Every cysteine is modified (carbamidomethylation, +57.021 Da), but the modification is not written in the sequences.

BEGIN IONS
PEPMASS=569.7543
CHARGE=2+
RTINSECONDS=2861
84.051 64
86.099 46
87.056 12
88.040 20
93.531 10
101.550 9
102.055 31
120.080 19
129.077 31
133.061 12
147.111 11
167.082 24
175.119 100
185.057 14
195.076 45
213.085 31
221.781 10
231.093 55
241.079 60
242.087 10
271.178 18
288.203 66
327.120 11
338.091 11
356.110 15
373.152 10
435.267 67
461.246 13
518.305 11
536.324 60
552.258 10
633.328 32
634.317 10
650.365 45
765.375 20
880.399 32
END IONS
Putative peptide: EEDDNTFLR
Estimated probability: 99%
Elemental formula: C47H71N13O20 | Theoretical neutral mass: 1137.4938 Da | Precursor mass error: +0.2 ppm | Share of listed intensity explained: 63% | Backbone bonds with an ion: 7 of 8 | Source protein: ABC transporter, ATP-binding protein (SPD_2057, A0A0H2ZME2) | Protein positions: 411-419 | Order not shown by the fragments: none
Fragment matches: {"immonium L/I": 86.099, "immonium N": 87.056, "immonium D": 88.040, "a1": 102.055, "immonium F": 120.080, "y1": 175.119, "b2-H2O": 241.079, "y2-NH3": 271.178, "y2": 288.203, "b3-H2O": 356.110, "y3": 435.267, "y4-H2O": 518.305, "y4": 536.324, "y5-NH3": 633.328, "y5": 650.365, "y6": 765.375, "y7": 880.399}

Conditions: The study covers Streptococcus pneumoniae TIGR4 and Streptococcus pneumoniae D39. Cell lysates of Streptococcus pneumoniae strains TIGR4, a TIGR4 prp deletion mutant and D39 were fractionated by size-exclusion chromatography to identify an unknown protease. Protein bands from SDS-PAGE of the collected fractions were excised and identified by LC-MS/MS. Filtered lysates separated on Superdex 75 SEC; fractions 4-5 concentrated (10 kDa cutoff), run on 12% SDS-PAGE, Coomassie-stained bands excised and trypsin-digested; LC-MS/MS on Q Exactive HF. Proteins were proteolysed with trypsin. Acquired on Q Exactive HF.